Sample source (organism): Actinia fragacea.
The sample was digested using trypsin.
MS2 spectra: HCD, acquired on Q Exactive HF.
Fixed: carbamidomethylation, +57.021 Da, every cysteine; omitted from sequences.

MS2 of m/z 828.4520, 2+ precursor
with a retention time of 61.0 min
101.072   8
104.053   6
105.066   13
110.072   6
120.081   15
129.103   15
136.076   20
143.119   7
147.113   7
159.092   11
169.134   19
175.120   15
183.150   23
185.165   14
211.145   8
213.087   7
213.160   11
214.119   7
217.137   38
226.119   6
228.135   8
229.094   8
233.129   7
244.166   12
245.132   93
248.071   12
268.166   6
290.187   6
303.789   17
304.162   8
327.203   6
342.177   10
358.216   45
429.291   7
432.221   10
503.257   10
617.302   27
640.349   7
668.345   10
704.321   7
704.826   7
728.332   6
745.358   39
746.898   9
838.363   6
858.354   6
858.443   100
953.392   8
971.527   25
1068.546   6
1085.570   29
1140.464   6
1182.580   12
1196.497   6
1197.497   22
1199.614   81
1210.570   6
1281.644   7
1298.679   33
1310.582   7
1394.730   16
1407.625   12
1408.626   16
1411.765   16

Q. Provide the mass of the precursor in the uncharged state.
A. Take the m/z, subtract 1.00728, multiply what remains by 2, and you get 1654.889 Da.

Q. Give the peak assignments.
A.
  858.443 y7
  245.132 b2
  1199.614 y10
  358.216 b3
  745.358 y6
  217.137 a2
  1298.679 y11
  1085.570 y9
  617.302 y5
  971.527 y8
  1411.765 y12
  1394.730 y12-17
  175.120 y1
  185.165 int LV-28
  1182.580 y10-17
  213.160 int LV
  668.345 b6-17
  503.257 y4
  342.177 int NNI
  432.221 y3
  101.072 immonium Q
  229.094 int NN
  228.135 int NI
  304.162 y2
  214.119 int VN
  1281.644 y11-17
  104.053 immonium M
  327.203 int LVN
  728.332 y6-17
  1068.546 y9-17

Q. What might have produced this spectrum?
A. {"IMLVNNILQNAQER": "firm"}

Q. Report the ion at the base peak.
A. Peak at m/z 858.443, assigned y7: the last 7 residues (LQNAQER), charge 1+.

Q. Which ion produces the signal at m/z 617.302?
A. The identity of the m/z 617.302 peak is y5: the last 5 residues (NAQER), charge 1+.